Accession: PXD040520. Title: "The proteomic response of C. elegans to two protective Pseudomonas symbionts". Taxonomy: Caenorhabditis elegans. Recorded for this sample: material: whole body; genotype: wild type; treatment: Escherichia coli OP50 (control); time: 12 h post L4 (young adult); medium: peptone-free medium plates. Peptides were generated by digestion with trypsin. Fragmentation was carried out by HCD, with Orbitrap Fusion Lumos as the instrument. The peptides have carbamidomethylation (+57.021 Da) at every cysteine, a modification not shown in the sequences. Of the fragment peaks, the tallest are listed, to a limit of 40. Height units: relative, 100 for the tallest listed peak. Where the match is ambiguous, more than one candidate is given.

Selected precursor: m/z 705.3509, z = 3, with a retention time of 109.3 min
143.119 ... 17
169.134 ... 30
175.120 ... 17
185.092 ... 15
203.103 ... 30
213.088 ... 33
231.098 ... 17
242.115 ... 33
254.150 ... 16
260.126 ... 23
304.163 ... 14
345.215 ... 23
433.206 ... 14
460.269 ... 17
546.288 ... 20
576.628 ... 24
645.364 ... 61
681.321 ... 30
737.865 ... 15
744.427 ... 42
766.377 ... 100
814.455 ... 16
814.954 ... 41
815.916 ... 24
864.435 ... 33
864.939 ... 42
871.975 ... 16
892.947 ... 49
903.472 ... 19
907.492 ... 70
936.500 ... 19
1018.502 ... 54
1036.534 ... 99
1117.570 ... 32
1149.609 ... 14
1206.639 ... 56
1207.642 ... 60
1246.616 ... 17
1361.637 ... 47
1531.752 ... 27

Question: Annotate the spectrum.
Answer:
175.12: y1 +R
460.27: y3 +WV
903.47: y7
1018.50: y8 +D
1117.57: y9 +V
1246.62: y10 +E
1361.64: y11 +D
681.32: y11^2
737.87: y12^2 +I
1531.75: y13 +G
766.38: y13^2
815.92: y14^2 +V
864.44: y15^2 +P
892.95: y16^2 +G
231.10: b2 +ET
213.09: b2-18
203.10: a2
254.15: int. VGP
864.94: y15^2 isotope

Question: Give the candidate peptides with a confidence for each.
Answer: ETVGPVGIDEVDEEGKWVR
Posterior probability: 99%

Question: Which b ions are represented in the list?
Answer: b2.

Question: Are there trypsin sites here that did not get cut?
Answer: Yes, 1: after K16.

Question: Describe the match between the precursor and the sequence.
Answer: The computed m/z is 705.3515; the error is therefore -0.9 ppm.